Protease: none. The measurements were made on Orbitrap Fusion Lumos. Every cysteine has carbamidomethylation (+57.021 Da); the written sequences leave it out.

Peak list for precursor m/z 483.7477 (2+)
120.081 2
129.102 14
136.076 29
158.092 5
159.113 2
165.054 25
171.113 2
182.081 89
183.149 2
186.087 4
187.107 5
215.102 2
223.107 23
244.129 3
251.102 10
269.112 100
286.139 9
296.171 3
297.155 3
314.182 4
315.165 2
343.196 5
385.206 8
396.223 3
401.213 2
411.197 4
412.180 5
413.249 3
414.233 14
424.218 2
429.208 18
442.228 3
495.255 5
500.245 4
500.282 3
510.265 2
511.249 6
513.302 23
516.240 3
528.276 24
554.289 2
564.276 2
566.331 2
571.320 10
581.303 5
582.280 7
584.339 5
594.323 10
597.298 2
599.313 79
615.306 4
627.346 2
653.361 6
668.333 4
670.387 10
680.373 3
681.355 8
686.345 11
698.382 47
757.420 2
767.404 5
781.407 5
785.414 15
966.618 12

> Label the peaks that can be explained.
182.08: y1
269.11: y2
781.41: y7
186.09: b2
314.18: b3
429.21: b4
528.28: b5
599.31: b6
698.38: b7
785.41: b8
251.10: y2-H2O
296.17: b3-H2O
297.16: b3-NH3
411.20: b4-H2O
412.18: b4-NH3
510.27: b5-H2O
511.25: b5-NH3
581.30: b6-H2O
680.37: b7-H2O
681.36: b7-NH3
767.40: b8-H2O
158.09: a2
401.21: a4
500.28: a5
571.32: a6
670.39: a7
757.42: a8
159.11: VS-CO internal
171.11: VA internal
187.11: VS internal
215.10: DV internal
244.13: KD internal
286.14: DVA internal
315.17: AKD internal
343.20: KDV internal
385.21: DVAV internal
414.23: AKDV internal
136.08: imm(Y)

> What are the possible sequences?
NAKDVAVSY
Match confidence: 0.99

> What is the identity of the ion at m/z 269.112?
Peak at m/z 269.112, assigned y2: the last 2 residues (SY), charge 1+.